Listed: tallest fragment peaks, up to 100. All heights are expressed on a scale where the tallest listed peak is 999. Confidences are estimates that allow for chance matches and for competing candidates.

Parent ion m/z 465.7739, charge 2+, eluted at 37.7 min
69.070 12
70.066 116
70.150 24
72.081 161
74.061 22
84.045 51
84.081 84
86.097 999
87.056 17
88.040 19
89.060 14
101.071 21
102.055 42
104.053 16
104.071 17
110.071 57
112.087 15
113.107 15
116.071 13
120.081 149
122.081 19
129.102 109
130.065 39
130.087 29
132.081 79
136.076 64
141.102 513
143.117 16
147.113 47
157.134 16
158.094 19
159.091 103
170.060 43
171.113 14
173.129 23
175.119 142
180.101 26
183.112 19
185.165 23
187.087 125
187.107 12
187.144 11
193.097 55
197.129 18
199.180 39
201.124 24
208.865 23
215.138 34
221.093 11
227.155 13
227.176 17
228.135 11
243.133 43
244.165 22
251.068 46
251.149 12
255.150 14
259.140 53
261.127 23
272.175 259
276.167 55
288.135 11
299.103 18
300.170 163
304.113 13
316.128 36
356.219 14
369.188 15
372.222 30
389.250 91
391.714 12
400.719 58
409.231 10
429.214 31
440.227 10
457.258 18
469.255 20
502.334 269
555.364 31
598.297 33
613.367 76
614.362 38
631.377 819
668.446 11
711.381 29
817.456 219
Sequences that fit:
1. LWELLTR, almost certain, 99%
Chemical formula: C44H71N11O11
Theoretical neutral mass: 929.5335 Da
Error: -0.2 ppm
Share of listed intensity explained: 61%
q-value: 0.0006
Measured neutral mass: 929.533 Da
Residues whose order the peaks leave open: none
Identified fragments:
175.12 y1
276.17 y2
389.25 y3
502.33 y4
631.38 y5
817.46 y6
409.23 y6^2
300.17 b2
429.21 b3
158.09 y1-17
259.14 y2-17
372.22 y3-17
613.37 y5-18
400.72 y6-17^2
272.18 a2
457.26 precursor-17^2
187.14 internal LT-28
197.13 internal LT-18
199.18 internal LL-28
215.14 internal LT
227.18 internal LL
243.13 internal EL
288.14 internal WE-28
316.13 internal WE
356.22 internal ELL
74.06 imm. T
84.05 imm. E-18
86.10 imm. L/I
102.06 imm. E
112.09 imm. R-17
159.09 imm. W

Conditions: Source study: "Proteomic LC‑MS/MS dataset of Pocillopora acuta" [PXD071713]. Taxon: Pocillopora acuta. The sample: material: whole larvae (pool of 10); time: stage 4 settler. The peptides come from proteins digested with trypsin. Note that the data were acquired on Q Exactive HF with HCD fragmentation.